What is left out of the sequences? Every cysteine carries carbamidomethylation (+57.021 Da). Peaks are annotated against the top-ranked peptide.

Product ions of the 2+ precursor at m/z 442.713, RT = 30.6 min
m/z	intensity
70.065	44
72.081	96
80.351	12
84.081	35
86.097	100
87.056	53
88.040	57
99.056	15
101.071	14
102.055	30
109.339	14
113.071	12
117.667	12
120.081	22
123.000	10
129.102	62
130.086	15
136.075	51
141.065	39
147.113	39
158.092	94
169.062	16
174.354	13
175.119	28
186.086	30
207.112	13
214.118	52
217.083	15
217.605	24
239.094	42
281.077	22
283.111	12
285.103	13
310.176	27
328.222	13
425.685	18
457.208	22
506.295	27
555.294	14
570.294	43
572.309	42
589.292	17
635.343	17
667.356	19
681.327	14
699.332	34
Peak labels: y1 at 147.113 | y2 at 310.176 | y3 at 457.208 | y4 at 570.294 | y5 at 699.332 | b2 at 186.086 | y1-H2O at 129.102 | y1-NH3 at 130.086 | y4-CH4SO at 506.295 | y5-H2O at 681.327 | b2-NH3 at 169.062 | a1 at 87.056 | a2 at 158.092 | Imm-K-NH3 at 84.081 | Imm-L/I at 86.097 | Imm-E at 102.055 | Imm-Y at 136.075
Likeliest peptide: NAELM(+15.99)YK
Probability: 99%
Alternatives: none
PTMs: oxidation on M5 | Calculated mass: 883.4110 Da | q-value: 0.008 | Protein: Uncharacterized protein (CAUS1442_LOCUS6084, A0A7R9WU60) | Protein positions: 19-25 | Species: Craspedostauros australis | Measured neutral mass: 883.411 Da | Order taken from the database: N1-A2

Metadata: Sampled organism(s): Craspedostauros australis. Proteomic characterization of frustule associated components (FACs) from the fouling diatom Craspedostauros australis, to identify the polypeptide (caFAP1) that forms the cell wall coating. Anion-exchange purified FACs were analysed as gel bands, and the whole urea/DTT cell wall extract was analysed in gel pieces. Proteins were proteolysed with trypsin. Measurements were performed with Q Exactive HF as the instrument.